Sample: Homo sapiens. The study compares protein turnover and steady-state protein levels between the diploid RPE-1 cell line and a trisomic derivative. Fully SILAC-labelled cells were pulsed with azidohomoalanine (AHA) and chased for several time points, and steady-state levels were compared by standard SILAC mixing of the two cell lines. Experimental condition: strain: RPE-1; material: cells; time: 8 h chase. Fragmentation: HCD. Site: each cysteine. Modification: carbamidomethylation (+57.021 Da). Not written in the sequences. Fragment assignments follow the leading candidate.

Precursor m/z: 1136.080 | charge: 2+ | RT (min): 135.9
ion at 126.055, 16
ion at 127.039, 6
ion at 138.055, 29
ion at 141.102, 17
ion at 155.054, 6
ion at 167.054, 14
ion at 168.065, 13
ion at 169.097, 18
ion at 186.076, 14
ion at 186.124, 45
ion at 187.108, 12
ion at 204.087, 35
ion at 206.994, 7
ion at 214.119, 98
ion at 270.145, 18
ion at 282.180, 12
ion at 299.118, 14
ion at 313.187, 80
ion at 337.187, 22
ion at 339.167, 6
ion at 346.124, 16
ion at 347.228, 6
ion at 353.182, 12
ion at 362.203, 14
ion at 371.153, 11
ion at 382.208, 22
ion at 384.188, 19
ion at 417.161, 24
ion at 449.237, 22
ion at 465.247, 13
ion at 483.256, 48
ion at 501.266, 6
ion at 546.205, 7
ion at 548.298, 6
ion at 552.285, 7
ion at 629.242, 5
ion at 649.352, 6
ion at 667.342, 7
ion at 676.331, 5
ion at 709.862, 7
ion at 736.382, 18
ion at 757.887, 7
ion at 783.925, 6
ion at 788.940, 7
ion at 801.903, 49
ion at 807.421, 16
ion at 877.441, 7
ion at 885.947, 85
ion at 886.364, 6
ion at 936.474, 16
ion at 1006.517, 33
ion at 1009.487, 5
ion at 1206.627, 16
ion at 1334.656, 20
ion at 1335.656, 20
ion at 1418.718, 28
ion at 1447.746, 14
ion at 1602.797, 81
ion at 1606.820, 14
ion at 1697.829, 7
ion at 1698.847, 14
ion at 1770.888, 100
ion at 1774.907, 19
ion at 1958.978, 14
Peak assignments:
- y3+ +SQK, 362.203
- y4+ +S, 449.237
- y6+ +SL, 649.352
- y7+ +S, 736.382
- y8+ +A, 807.421
- y12+, 1206.627
- y14+ +PD, 1418.718
- y14++, 709.862
- y16+ +PS, 1602.797
- y16++, 801.903
- y18+ +PA, 1770.888
- y18++, 885.947
- y19++ +T, 936.474
- y20+ +S, 1958.978
- b2+ +NV, 214.119
- b3+ +V, 313.187
- b5+ +ST, 501.266
- y18-NH3++, 877.441
- b4-H2O+, 382.208
- b5-H2O+, 483.256
- a2+, 186.124
- int. PA-CO, 141.102
- int. PA, 169.097
- int. VS, 187.108
- int. TPA, 270.145
- int. PAPS, 353.182
- int. SPDA, 371.153
Ranking:
1) NVVSTPAPSPDASQLASSLSSQK - 0.99
Elemental formula: C95H159N27O37
Backbone bonds with an ion: 12 of 22
Measured neutral mass: 2270.145 Da